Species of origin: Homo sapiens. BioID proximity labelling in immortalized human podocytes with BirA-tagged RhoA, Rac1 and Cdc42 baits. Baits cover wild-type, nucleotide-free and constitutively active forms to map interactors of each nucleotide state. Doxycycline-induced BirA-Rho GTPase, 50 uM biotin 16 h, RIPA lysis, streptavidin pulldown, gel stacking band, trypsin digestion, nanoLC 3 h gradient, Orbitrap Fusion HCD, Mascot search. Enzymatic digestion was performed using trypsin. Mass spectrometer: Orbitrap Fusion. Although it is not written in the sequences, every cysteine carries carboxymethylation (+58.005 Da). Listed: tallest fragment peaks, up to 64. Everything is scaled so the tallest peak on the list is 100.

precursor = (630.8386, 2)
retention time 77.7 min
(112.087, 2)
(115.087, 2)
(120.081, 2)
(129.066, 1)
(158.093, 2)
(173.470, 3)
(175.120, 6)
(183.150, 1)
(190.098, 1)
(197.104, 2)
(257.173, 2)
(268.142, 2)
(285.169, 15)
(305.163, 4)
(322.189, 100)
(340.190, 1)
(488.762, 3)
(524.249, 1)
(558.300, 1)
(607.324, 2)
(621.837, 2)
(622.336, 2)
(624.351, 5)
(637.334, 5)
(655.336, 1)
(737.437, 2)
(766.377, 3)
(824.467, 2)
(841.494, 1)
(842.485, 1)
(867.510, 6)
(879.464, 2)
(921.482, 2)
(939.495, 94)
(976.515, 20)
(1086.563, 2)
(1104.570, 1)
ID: AGRPLELSDFR
P(correct): 99%
PTMs: none | Chemical formula: C55H89N17O17 | Calculated monoisotopic mass: 1259.6622 Da | Species: Homo sapiens | Observed mass: 1259.663 Da | Specificity: one end was not made by the enzyme
Identified fragments: immonium R-NH3 at 112.09, immonium F at 120.08, b2 at 129.07, y1-NH3 at 158.09, y1 at 175.12, a3 at 257.17, b3-NH3 at 268.14, b3 at 285.17, y2-NH3 at 305.16, y2 at 322.19, internal-PLE at 340.19, y8++ at 488.76, y4 at 524.25, y9-NH3++ at 558.30, b6-NH3 at 607.32, precursor-H2O++ at 621.84, precursor-H2O++ 13C at 622.34, b6 at 624.35, y5 at 637.33, internal-PLELSD at 655.34, b7 at 737.44, y6 at 766.38, b8 at 824.47, y7 at 879.46, b9-H2O at 921.48, b9 at 939.50, y8 at 976.52, b10 at 1086.56